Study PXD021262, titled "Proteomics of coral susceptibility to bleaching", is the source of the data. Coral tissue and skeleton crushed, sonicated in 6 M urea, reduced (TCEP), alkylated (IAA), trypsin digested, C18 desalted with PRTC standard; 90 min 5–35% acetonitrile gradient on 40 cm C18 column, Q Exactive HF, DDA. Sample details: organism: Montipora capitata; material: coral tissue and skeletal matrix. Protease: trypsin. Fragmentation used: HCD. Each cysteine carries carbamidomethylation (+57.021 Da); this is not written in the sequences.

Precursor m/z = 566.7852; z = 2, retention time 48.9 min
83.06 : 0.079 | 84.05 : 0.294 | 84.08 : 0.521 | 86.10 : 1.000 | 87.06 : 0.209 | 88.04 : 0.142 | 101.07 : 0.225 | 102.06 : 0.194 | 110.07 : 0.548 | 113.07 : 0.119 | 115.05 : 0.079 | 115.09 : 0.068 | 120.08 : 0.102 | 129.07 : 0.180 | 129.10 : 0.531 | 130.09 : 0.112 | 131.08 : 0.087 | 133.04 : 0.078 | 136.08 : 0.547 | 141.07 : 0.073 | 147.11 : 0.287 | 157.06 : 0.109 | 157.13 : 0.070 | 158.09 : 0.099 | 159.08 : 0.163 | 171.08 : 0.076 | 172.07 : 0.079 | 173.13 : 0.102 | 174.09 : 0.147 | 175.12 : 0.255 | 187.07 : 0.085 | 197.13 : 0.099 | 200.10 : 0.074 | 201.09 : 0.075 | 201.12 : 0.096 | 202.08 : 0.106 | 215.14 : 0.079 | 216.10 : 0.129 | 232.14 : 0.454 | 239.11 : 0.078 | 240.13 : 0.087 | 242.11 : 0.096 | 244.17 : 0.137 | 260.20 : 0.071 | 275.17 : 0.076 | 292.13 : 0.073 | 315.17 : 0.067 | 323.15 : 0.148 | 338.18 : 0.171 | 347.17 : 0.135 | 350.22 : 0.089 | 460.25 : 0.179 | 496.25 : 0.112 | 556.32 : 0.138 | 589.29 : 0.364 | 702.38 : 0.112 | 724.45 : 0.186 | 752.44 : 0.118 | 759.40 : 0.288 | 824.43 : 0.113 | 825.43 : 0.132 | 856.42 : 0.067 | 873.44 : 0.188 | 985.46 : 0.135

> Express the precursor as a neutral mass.
The expression (m/z − 1.00728) × 2 evaluates to 1131.556 Da.

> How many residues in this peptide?
11 residues long.

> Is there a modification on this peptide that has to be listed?
No, there is none to report.

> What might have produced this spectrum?
1) ASTNGLEIDGR, 0.99

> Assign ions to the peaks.
84.05 imm. E-H2O; 86.10 imm. L/I; 87.06 imm. N; 88.04 imm. D; 102.06 imm. E; 131.08 a2; 141.07 b2-H2O; 158.09 y1-NH3; 159.08 b2; 175.12 y1; 232.14 y2; 242.11 b3-H2O; 347.17 y3; 460.25 y4; 589.29 y5; 702.38 y6; 759.40 y7; 856.42 y8-NH3; 873.44 y8

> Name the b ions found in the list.
b2.

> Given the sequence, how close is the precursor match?
Compared with the calculated m/z (566.7833), the error amounts to +3.4 ppm.

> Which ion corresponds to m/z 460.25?
The ion y4 accounts for m/z 460.25: the last 4 residues (IDGR), charge 1+.

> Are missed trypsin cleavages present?
Zero.